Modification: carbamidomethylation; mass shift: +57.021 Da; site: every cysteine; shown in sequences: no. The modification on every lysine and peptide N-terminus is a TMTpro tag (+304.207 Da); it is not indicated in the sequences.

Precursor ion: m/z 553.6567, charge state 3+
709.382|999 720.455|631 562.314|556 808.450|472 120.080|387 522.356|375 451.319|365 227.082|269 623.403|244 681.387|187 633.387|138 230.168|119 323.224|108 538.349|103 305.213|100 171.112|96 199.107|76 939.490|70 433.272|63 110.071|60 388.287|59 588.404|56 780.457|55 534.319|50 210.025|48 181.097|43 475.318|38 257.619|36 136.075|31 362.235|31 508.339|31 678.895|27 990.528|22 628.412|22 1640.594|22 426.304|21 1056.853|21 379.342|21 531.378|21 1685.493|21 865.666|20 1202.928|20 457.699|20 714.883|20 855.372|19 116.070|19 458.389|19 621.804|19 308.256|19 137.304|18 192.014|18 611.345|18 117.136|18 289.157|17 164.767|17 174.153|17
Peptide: GAEFVMPTAK
Conf.: highly likely, 90%
PTMs: only the fixed ones | Monoisotopic mass: 1657.9359 Da | Error: +7.5 ppm | Matched intensity: 75% | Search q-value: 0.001 | Residues whose order the peaks leave open: none
Annotated peaks:
709.382|999(b4+) 720.455|631(y4+) 562.314|556(b3+) 808.450|472(b5+) 120.080|387(imm. F) 522.356|375(y2+) 451.319|365(y1+) 227.082|269(unassigned) 623.403|244(y3+) 681.387|187(a4+) 633.387|138(unassigned) 230.168|119(unassigned) 323.224|108(unassigned) 538.349|103(unassigned) 305.213|100(tag ion) 171.112|96(int PT-CO) 199.107|76(int PT) 939.490|70(b6+) 433.272|63(b2+) 110.071|60(unassigned) 388.287|59(unassigned) 588.404|56(unassigned) 780.457|55(a5+) 534.319|50(a3+) 210.025|48(unassigned) 181.097|43(int PT-H2O) 475.318|38(unassigned) 257.619|36(unassigned) 136.075|31(unassigned) 362.235|31(b1+) 508.339|31(unassigned) 678.895|27(unassigned) 990.528|22(unassigned) 628.412|22(unassigned) 1640.594|22(unassigned) 426.304|21(unassigned) 1056.853|21(unassigned) 379.342|21(unassigned) 531.378|21(unassigned) 1685.493|21(unassigned) 865.666|20(unassigned) 1202.928|20(unassigned) 457.699|20(unassigned) 714.883|20(unassigned) 855.372|19(unassigned) 116.070|19(unassigned) 458.389|19(unassigned) 621.804|19(unassigned) 308.256|19(unassigned) 137.304|18(unassigned) 192.014|18(unassigned) 611.345|18(unassigned) 117.136|18(unassigned) 289.157|17(unassigned) 164.767|17(unassigned) 174.153|17(unassigned)

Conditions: For digestion, trypsin was used. The instrument was Orbitrap Exploris 480. The software merged each recognised isotope cluster into one peak at charge 1.